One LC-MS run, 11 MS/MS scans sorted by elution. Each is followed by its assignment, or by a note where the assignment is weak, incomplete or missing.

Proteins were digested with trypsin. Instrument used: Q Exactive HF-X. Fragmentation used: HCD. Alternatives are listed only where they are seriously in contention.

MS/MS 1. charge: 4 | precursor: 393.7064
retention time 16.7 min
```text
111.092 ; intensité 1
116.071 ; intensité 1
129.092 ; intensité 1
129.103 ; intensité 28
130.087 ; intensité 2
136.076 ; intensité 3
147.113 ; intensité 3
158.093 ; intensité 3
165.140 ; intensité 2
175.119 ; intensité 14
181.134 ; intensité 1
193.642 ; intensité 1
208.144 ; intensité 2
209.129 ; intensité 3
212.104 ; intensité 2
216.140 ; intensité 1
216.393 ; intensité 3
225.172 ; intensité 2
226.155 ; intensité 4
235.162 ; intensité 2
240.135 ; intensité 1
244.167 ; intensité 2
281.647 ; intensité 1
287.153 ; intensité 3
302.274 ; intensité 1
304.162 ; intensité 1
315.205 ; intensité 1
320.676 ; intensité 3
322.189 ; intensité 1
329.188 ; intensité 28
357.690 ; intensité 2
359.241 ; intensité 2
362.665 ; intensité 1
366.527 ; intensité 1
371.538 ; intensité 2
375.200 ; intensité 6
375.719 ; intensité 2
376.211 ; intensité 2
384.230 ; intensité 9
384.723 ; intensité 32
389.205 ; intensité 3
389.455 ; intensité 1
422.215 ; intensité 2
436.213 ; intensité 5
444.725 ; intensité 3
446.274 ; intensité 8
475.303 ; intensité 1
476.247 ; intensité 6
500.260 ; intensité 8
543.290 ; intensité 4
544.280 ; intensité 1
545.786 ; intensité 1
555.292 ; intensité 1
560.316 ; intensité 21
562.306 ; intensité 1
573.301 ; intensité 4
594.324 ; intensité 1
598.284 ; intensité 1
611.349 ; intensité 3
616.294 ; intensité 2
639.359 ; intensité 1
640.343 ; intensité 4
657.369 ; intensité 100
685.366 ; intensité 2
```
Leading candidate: RREHYEKPTAER
Chance of being right: 99%
Other possibilities: -
Cleavages seen: 6 of 11
Ions assigned:
immonium Y 136.076
y1-17 158.093
y1 175.119
b4-17^2 281.647
y5^2 287.153
y2 304.162
y3 375.200
parent-18^4 389.205
parent-18^4 isotope 389.455
b6^2 436.213
y4 476.247
b7^2 500.260
y5-18 555.292
y5 573.301
Probably mixed in: KPNSAIR, 2+, precursor 393.23. Ions: b2 226.155, y3 359.241, y4 446.274, y5 560.316, b6 611.349, y6 657.369

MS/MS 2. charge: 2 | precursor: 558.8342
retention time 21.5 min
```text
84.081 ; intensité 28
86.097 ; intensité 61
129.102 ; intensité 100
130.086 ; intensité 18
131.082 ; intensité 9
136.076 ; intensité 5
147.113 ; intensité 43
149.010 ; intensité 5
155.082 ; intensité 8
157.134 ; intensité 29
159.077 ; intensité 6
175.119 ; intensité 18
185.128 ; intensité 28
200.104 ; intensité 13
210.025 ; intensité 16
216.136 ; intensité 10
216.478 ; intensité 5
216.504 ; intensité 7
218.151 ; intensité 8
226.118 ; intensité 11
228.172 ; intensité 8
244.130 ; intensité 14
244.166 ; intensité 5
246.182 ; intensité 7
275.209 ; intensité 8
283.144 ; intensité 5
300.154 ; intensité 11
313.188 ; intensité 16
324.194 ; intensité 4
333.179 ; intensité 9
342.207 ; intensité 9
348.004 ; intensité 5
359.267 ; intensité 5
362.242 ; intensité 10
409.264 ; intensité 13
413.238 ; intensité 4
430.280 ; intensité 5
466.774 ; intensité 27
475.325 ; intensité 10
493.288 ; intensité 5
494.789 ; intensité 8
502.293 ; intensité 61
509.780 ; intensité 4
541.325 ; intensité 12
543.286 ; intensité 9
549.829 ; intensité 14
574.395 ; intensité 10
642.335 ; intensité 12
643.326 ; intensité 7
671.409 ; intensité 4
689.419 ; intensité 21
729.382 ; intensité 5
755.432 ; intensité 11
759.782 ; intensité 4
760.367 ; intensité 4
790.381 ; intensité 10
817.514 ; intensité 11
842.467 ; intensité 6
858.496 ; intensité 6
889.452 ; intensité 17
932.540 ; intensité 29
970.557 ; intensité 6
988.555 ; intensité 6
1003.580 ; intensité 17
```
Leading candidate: IADKDVLSKK
Chance of being right: 99%
Other possibilities: -
Cleavages seen: 9 of 9
Ions assigned:
immonium K-17 84.081
immonium L/I 86.097
y1-18 129.102
y1-17 130.086
y1 147.113
a2 157.134
b2 185.128
int(SK) 216.136
int(DK) 244.130
y2 275.209
b3 300.154
y3 362.242
y7^2 409.264
y8^2 466.774
y4 475.325
y9-18^2 493.288
y9^2 502.293
b5 543.286
parent-18^2 549.829
y5 574.395
y6-18 671.409
y6 689.419
b7 755.432
y7 817.514
b8 842.467
y8 932.540
b9 970.557
y9 1003.580

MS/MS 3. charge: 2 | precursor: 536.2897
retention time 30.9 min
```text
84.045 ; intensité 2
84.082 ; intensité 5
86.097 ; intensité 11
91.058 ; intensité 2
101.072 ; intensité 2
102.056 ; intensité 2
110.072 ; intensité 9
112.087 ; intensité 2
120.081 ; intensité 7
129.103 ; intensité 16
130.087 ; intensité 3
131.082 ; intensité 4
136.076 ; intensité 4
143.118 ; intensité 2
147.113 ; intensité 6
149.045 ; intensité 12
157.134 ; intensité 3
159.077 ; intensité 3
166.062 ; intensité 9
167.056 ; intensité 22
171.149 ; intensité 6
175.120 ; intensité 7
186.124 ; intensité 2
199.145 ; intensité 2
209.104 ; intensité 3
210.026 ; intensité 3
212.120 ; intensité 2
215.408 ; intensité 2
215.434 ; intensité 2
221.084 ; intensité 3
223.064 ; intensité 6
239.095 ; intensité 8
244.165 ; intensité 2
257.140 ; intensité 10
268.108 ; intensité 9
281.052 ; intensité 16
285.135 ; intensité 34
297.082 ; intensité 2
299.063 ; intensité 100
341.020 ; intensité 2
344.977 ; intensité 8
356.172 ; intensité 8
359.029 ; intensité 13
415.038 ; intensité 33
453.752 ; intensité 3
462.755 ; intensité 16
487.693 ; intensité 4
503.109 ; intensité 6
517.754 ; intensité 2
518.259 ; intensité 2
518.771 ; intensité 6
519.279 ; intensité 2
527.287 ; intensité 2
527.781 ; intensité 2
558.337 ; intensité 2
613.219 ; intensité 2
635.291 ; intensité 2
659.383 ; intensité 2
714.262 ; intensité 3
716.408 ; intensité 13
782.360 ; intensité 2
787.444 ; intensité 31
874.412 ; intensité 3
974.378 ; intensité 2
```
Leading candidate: FHAGTGVGLGR
Chance of being right: 99%
Other possibilities: -
Cleavages seen: 6 of 10
Ions assigned:
immonium L/I 86.097
immonium H 110.072
immonium R-17 112.087
immonium F 120.081
y1 175.120
a2 257.140
b2 285.135
b3 356.172
y10-18^2 453.752
y10^2 462.755
parent-18^2 527.287
parent-17^2 527.781
y6 558.337
y7 659.383
y8 716.408
y9 787.444

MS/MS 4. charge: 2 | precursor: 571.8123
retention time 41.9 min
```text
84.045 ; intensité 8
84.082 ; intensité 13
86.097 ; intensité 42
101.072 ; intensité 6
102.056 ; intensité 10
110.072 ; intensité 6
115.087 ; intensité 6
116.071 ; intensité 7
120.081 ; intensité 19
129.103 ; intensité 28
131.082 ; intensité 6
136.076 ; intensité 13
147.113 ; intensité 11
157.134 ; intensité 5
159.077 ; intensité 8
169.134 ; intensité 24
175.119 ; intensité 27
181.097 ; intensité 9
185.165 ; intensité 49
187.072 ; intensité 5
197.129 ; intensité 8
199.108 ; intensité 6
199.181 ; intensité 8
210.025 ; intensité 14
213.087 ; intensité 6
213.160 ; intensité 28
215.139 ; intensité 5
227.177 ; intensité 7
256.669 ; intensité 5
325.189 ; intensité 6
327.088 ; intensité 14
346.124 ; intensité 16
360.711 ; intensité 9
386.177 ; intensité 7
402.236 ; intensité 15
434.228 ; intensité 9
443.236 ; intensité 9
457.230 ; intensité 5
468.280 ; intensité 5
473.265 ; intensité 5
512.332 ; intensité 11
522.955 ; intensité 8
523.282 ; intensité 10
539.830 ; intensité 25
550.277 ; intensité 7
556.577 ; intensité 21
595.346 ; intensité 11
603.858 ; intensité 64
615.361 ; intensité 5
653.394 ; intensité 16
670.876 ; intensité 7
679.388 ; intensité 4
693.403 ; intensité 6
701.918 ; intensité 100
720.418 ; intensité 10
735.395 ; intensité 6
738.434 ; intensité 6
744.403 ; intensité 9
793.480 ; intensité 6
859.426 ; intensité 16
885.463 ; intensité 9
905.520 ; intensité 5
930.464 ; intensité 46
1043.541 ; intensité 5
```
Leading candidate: VLADENVNIR
Chance of being right: 99%
Other possibilities: -
Cleavages seen: 6 of 9
Ions assigned:
immonium E-18 84.045
immonium L/I 86.097
immonium E 102.056
y1 175.119
a2 185.165
b2 213.160
y8-17^2 457.230
y5 615.361
y6 744.403
y7 859.426
y8 930.464
y9 1043.541

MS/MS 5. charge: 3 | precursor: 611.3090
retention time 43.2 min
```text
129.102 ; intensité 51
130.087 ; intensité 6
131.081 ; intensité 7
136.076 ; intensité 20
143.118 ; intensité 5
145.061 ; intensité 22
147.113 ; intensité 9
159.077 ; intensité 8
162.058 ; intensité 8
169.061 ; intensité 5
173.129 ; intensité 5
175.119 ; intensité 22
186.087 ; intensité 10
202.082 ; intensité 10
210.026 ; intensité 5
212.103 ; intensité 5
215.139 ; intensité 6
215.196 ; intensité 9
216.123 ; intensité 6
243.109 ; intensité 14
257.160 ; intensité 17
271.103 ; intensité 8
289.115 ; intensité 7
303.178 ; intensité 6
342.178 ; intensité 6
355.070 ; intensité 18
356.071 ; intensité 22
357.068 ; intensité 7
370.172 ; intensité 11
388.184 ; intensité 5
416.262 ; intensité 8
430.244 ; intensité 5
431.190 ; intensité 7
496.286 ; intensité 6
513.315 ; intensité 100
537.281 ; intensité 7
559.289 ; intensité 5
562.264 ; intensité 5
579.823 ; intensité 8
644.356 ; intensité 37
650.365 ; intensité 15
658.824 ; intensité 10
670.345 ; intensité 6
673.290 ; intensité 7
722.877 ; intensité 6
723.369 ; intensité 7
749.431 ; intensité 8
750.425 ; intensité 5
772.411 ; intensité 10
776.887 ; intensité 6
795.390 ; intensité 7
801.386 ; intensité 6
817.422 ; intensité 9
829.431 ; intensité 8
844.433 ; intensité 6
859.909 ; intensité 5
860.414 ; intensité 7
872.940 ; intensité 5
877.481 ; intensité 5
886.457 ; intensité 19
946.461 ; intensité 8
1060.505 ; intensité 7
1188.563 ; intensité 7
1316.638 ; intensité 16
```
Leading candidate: SGGSVKPGFEGGQMPLQR
Chance of being right: 99%
Other possibilities: -
Cleavages seen: 16 of 17
Ions assigned:
b2 145.061
y1 175.119
int(GQ) 186.087
b3 202.082
int(GGQ) 243.109
y4^2 257.160
b4-18 271.103
b4 289.115
y2 303.178
b5-18 370.172
b5 388.184
y3 416.262
int(KPGF) 430.244
int(PGFE) 431.190
y4-17 496.286
y4 513.315
y5 644.356
y12^2 658.824
b8 670.345
y13^2 722.877
y6 772.411
b9 817.422
y7 829.431
y16^2 844.433
y17^2 872.940
y8 886.457
b10 946.461
b12 1060.505
b13 1188.563
y12 1316.638

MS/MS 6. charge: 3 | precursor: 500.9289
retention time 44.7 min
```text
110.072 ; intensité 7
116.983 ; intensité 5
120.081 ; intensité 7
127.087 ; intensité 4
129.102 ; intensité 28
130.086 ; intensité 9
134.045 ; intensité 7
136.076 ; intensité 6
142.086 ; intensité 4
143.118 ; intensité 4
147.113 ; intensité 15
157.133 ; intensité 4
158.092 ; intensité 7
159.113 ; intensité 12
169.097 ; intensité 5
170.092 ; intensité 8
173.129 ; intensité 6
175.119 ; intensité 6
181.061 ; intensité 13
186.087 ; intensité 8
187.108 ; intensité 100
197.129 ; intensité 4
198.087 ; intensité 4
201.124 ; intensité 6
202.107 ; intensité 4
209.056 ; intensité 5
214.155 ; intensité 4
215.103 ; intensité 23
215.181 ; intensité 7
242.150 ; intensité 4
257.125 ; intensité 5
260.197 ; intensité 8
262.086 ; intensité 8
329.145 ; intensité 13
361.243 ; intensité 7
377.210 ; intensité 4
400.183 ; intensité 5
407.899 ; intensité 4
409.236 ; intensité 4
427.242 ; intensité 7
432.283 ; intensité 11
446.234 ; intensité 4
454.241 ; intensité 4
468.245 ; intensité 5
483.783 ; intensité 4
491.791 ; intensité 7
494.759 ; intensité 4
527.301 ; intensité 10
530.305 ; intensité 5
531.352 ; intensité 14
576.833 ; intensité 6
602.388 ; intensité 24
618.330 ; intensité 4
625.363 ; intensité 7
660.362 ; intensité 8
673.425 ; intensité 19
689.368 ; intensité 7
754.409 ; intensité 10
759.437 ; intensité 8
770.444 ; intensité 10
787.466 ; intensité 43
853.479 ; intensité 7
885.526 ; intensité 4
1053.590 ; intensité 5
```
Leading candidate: NM(ox)SVSLVEHEVIK
Chance of being right: 99%
Other possibilities: -
Cleavages seen: 9 of 12
Ions assigned:
immonium H 110.072
y1-18 129.102
y1-17 130.086
y1 147.113
b2-64 198.087
y2 260.197
b2 262.086
y7^2 427.242
y8^2 483.783
y9^2 527.301
y10^2 576.833
y5 625.363
y6 754.409
y7 853.479
y9 1053.590
Probably mixed in: DVNAAVATIK, 2+, precursor 501.28. Ions: b2 215.103, b3 329.145, y3 361.243, b4 400.183, y4 432.283, y5 531.352, y6 602.388, y7 673.425, y8 787.466

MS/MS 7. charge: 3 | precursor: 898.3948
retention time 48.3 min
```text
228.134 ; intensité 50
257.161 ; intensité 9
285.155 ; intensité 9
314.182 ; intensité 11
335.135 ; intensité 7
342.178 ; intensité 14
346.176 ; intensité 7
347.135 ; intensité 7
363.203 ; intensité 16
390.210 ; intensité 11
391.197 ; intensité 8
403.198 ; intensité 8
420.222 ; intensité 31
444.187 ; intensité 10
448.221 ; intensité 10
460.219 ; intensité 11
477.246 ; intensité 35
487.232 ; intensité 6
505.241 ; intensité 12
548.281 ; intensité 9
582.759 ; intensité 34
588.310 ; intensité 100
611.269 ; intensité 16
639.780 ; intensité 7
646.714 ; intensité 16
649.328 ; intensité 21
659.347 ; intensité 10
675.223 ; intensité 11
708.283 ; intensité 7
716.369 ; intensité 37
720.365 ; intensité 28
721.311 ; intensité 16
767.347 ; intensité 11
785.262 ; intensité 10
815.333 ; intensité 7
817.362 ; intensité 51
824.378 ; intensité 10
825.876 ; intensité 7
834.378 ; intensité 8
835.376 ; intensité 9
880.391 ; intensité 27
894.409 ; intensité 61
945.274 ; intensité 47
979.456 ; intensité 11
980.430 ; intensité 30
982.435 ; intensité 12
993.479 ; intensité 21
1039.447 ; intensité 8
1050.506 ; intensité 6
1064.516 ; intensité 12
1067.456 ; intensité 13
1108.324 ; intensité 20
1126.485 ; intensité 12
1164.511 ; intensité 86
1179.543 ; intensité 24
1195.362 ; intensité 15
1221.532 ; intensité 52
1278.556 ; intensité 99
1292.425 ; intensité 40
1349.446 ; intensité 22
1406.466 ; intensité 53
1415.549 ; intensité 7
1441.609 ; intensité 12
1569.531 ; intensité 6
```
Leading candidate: AGYRDGFGASGSC(cam)EVD(me)AVC(cam)ATQSGTR
Chance of being right: 70%
Other possibilities: AGYRDGFGASGSC(cam)EVDAVC(cam)ATQSGTR(me) 30%
Ions assigned, assuming the first:
y4-17 403.198
y4 420.222
y5 548.281
y6 649.328
b14^2 708.283
y7 720.365
b7 767.347
b8 824.378
y8 880.391
y9 979.456
b10 982.435
b11 1039.447
y10 1050.506
b12 1126.485
y11 1179.543
b14 1415.549

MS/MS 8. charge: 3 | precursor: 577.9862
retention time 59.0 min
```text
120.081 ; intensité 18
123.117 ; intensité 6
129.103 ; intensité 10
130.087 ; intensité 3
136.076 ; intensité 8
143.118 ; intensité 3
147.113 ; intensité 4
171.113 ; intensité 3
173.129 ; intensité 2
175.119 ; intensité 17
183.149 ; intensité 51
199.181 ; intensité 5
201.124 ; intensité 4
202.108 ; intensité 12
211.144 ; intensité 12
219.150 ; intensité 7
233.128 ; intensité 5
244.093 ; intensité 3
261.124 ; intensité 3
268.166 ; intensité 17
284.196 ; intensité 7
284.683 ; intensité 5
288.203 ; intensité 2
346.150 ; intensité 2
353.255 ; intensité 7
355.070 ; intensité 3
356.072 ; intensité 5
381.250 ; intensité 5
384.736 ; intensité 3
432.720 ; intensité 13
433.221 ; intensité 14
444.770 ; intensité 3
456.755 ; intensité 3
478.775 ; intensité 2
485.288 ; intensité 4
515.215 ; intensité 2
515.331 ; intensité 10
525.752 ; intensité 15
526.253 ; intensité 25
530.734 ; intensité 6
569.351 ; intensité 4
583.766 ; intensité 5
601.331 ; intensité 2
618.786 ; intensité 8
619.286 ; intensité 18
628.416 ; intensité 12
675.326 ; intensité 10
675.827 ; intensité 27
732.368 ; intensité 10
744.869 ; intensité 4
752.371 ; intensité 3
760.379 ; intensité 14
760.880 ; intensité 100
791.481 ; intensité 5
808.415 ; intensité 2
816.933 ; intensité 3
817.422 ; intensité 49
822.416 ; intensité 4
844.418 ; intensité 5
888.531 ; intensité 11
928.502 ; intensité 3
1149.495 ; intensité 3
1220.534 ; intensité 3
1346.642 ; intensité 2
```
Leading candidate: SKGQSLQDPYLNILR
Chance of being right: 90%
Other possibilities: -
Cleavages seen: 7 of 14
Ions assigned:
immonium Y 136.076
y1 175.119
y2 288.203
y7^2 444.770
y4 515.331
b6 601.331
y5 628.416
y6 791.481
b8 844.418
y7 888.531

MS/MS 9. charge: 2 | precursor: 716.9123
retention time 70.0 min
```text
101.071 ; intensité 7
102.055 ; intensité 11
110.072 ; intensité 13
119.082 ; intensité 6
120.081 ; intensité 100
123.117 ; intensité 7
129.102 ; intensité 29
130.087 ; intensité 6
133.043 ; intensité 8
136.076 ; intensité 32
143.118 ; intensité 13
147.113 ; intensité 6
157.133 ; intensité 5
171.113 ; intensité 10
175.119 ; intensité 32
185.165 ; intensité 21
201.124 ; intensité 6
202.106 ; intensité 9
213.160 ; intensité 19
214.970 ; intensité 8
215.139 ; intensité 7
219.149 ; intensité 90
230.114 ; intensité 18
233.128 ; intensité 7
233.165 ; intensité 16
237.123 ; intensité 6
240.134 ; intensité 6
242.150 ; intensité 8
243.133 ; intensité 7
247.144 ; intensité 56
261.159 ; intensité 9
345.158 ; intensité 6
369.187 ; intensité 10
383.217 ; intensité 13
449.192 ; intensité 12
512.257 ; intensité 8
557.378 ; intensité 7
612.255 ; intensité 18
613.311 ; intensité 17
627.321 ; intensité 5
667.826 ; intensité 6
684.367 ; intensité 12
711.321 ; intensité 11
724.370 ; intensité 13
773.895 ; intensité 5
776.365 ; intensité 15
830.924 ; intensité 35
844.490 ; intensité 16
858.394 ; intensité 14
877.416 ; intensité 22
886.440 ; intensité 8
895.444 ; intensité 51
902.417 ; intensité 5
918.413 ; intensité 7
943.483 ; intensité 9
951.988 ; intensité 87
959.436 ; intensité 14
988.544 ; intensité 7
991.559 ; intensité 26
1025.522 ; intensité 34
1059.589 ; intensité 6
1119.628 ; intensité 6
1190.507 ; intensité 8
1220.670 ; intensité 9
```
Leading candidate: VLTQFESAGLVIR
Chance of being right: 99%
Other possibilities: -
Cleavages seen: 5 of 12
Ions assigned:
immonium Q 101.071
immonium E 102.055
immonium F 120.081
y1 175.119
a2 185.165
b2 213.160
int(AGL) 242.150
y5 557.378
y8 844.490
y9 991.559
y11 1220.670
Probably mixed in: VFLENVIRDSVTYTEHAR, 3+, precursor 717.04. Ions: b2 247.144, y3 383.217, y4 512.257, y6 776.365, y7 877.416

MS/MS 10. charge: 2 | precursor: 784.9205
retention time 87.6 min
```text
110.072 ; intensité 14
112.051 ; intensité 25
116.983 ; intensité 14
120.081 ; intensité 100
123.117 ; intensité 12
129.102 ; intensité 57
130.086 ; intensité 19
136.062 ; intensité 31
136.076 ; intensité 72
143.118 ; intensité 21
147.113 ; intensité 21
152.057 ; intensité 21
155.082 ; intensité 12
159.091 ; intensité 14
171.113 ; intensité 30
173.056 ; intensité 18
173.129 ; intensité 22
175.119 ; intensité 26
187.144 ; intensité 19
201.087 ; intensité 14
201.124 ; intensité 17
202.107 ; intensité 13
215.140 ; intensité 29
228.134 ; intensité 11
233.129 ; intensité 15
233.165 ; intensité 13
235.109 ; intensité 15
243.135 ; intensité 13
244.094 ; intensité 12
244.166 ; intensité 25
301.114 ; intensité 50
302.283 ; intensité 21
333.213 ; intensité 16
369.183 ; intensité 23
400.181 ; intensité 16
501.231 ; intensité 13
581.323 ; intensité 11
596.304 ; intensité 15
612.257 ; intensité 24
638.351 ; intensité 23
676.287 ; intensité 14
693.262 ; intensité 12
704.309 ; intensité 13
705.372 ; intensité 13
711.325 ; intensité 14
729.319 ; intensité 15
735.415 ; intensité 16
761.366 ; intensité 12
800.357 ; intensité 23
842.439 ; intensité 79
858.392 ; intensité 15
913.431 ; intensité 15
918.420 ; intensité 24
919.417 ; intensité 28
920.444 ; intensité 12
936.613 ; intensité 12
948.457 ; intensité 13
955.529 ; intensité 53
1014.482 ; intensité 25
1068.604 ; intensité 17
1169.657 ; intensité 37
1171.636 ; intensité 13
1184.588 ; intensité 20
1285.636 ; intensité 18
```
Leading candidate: GDQVTLIGFGTFSVK
Chance of being right: 99%
Other possibilities: -
Cleavages seen: 10 of 14
Ions assigned:
immonium F 120.081
y1-18 129.102
y1-17 130.086
y1 147.113
b2 173.056
b3 301.114
y3 333.213
b4 400.181
b5 501.231
y5 581.323
b6-18 596.304
y6 638.351
y8 842.439
y9 955.529
y10 1068.604
y11 1169.657

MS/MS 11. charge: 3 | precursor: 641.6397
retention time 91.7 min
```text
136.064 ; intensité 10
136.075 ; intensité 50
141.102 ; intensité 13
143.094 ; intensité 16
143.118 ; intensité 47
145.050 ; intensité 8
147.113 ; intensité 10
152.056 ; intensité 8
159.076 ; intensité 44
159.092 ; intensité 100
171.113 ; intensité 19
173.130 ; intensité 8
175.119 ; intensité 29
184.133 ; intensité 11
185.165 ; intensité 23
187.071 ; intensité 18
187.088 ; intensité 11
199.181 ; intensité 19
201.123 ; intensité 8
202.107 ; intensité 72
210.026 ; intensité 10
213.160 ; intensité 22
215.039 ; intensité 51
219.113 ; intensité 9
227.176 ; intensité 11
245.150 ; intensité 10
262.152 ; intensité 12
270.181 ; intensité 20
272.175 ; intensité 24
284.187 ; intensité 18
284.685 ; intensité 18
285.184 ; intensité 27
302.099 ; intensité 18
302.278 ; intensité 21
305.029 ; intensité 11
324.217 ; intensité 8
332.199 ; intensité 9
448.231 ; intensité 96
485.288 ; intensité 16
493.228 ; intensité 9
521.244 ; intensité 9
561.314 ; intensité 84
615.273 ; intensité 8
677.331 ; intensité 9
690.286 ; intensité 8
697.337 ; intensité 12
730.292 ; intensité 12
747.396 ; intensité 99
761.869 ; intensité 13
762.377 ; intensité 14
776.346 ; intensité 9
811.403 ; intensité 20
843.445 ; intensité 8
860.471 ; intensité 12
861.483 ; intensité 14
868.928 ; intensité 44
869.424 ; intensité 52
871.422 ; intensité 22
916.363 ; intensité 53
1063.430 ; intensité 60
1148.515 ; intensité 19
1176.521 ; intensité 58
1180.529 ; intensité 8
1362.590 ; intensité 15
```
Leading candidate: DADVERDDFLWLWSR
Chance of being right: 99%
Other possibilities: -
Cleavages seen: 10 of 14
Ions assigned:
a2 159.076
immonium W 159.092
y1 175.119
b2 187.071
y2 262.152
b3 302.099
y3 448.231
y4 561.314
y5 747.396
y11^2 761.869
y11^2 isotope 762.377
y12^2 811.403
y6-17 843.445
y6 860.471
y13^2 868.928
y13^2 isotope 869.424
b8 916.363
b9 1063.430
a10 1148.515
b10 1176.521
b11 1362.590